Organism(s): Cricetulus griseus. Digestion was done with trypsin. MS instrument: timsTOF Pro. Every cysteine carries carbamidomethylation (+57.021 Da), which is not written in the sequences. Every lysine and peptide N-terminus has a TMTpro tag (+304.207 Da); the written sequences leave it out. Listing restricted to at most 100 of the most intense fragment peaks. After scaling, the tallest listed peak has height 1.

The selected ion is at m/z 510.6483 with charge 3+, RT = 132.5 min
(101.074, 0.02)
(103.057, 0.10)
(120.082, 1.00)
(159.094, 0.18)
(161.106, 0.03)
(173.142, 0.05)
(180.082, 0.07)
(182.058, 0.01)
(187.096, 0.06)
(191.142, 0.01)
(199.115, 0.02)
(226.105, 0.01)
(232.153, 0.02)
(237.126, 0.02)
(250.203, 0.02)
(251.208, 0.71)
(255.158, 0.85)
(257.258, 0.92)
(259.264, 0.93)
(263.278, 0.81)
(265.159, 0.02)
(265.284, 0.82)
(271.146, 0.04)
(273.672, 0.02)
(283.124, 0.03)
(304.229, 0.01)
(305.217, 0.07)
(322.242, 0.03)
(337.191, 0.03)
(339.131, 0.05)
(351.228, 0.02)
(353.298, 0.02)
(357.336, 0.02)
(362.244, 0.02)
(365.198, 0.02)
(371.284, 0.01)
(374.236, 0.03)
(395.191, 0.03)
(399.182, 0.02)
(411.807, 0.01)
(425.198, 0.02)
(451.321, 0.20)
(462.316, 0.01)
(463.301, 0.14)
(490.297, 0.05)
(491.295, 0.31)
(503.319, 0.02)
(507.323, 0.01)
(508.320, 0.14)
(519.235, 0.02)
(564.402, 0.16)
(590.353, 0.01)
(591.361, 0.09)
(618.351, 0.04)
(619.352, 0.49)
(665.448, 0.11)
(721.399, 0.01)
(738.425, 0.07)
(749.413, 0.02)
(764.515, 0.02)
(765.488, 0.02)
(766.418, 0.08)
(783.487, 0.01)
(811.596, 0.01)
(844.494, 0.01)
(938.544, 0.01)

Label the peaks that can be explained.
451.321 y1 | 564.402 y2 | 665.448 y3 | 764.515 y4 | 491.295 b1 | 619.352 b2 | 766.418 b3 | 463.301 a1 | 591.361 a2 | 738.425 a3 | 120.082 immonium F | 159.094 immonium W

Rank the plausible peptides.
WQFVTLK
Est. probability: 99%

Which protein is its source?
Leucine--tRNA ligase, cytoplasmic (Lars1, A0A9J7JD54), residues 222 to 228 (not unique: other genes encoding it, 2).

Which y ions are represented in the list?
y1, y2, y3 and y4.